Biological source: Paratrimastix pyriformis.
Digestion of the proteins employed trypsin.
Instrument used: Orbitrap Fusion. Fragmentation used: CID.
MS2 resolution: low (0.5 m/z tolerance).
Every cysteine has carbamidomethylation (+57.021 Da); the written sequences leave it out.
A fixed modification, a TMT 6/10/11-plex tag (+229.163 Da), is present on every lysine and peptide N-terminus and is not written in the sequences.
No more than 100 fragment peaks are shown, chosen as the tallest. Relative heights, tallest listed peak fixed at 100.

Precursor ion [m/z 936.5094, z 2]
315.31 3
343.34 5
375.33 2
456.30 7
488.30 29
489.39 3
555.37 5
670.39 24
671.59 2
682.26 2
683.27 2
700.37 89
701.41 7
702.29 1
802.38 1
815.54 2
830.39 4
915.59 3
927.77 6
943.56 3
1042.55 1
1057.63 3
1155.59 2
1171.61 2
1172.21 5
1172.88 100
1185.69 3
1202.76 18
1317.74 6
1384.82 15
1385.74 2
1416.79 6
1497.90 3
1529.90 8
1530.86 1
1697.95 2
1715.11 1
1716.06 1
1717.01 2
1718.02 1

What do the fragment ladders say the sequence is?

Since the precursor at m/z 936.5094 has charge 2+, its neutral mass is 1871.004 Da.

y-ion series, C-terminus onward, starting at 19.018 (water plus a proton):
y? 375.33: +356.31 = an unresolved gap
y? 488.30: +112.97 = L/I
y? 700.37: +212.07 = a gap, perhaps D + P, or L/I + V
y? 1202.76: +502.39 = an unresolved gap
y? 1317.74: +114.98 = D
y? 1416.79: +99.05 = V
y? 1529.90: +113.11 = L/I
Last y -> MH+ (whole peptide): 342.11 = L/I with the terminal +229.16

b ladder, read from the N-terminal end, beginning with a proton (1.007):
b1 343.34: +342.33 = L/I with the terminal +229.16
b2 456.30: +112.96 = L/I
b3 555.37: +99.07 = V
b4 670.39: +115.02 = D
b5 830.39: +160.00 = C(+57.02)
b6 943.56: +113.17 = L/I
b7 1057.63: +114.07 = N
b8 1172.88: +115.25 = D
b10 1384.82: +211.94 = a gap, perhaps D + P, or L/I + V
b11 1497.90: +113.08 = L/I
b13 1697.95: +200.05 = a gap, perhaps A + E, or L/I + S, or T + V
Last b -> MH+ - H2O (whole peptide): 156.05 = R

These steps get as far as LLVDCLND{211.94}L{200.05}R, leaving the gaps open. Each L may be isoleucine.

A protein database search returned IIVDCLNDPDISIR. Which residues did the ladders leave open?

Gap 211.94 -> PD (212.080)
Gap 200.05 -> SI (200.116)
Its calculated mass is 1871.003 Da, and the precursor gives 1871.004.

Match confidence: firm, 99%
Fragment ions: b8 at 1172.88; y6 at 700.37; y4 at 488.30; b4 at 670.39; y10 at 1202.76; b10 at 1384.82; y13 at 1529.90; y6 13C at 701.41; b2 at 456.30; y12 at 1416.79; p-H2O++ at 927.77; y11 at 1317.74; b3 at 555.37; b1 at 343.34; b5 at 830.39; a6 at 915.59; b6 at 943.56; b7 at 1057.63; a1 at 315.31; y4 13C at 489.39; b11 at 1497.90; y10-NH3 at 1185.69; y6-H2O at 682.26; b10 13C at 1385.74; b8-NH3 at 1155.59; b13 at 1697.95; y3 at 375.33; y13 13C at 1530.86